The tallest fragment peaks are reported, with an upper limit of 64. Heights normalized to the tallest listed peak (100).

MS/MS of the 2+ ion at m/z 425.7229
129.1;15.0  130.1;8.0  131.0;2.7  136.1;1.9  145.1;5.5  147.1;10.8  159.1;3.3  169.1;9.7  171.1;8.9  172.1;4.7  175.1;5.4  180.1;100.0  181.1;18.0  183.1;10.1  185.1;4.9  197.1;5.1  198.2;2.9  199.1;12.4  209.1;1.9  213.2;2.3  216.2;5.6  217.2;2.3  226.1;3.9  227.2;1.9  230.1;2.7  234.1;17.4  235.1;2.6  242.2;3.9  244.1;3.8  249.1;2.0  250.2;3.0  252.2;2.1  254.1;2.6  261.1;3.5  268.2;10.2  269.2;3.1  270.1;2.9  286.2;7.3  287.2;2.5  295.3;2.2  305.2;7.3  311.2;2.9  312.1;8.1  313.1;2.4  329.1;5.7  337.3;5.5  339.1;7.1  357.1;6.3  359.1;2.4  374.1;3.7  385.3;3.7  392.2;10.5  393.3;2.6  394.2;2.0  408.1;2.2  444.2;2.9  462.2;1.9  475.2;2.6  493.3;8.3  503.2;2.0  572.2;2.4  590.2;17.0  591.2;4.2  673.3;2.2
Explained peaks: 147.1 y1 | 234.1 y2 | 305.2 y3 | 392.2 y4 | 493.3 y5 | 590.2 y6 | 261.1 b2 | 129.1 y1-H2O | 216.2 y2-H2O | 475.2 y5-H2O | 393.3 y4 13C | 591.2 y6 13C
Top candidate: IM[Oxidation]PTSASK, probability 99%
Elemental formula: C35H63N9O13S | Calculated monoisotopic mass: 849.4266 Da | Mass error: +5.5 ppm | Matched intensity: 24% | Bonds covered: 6 of 7 | Organism: Rattus norvegicus | Stretches of unproven order: I1-M2

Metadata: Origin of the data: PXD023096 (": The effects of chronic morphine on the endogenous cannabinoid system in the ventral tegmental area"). Origin (species): Rattus norvegicus. Recorded for this sample: strain: Sprague Dawley; material: ventral tegmental area tissue; extract: RIPA lysate, SDS-PAGE in-gel trypsin digest. Mass spectrometer used: Orbitrap Fusion Lumos. Fragments were measured at unit resolution, so match them within 0.5 m/z.